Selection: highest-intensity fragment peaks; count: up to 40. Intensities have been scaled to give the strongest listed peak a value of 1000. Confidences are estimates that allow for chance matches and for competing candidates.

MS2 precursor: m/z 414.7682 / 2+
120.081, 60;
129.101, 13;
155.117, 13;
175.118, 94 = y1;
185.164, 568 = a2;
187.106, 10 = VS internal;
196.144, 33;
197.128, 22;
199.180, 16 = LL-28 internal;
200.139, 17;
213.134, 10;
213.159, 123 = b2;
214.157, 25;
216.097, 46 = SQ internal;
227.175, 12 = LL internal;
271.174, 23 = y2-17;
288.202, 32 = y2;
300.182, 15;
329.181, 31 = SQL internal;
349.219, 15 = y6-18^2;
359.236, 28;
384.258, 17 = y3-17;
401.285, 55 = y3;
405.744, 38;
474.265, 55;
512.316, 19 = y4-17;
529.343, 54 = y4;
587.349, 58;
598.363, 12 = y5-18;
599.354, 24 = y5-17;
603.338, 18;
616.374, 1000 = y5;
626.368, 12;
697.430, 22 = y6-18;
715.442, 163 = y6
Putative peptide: LVSQLLR
Assignment confidence: 99%
Alternatives: n/a
PTMs: none; Chemical formula: C37H69N11O10; Monoisotopic mass: 827.5229 Da; Explained intensity: 85%; Taxon: Caenorhabditis elegans; Observed mass: 827.522 Da; Stretches of unproven order: none

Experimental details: Taxonomy: Caenorhabditis elegans. Sample details: material: embryos; treatment: heat stress (26 °C); extract: GFP-Trap immunoprecipitation. The proteins had been digested by trypsin. These are HCD spectra acquired on Orbitrap Exploris 480.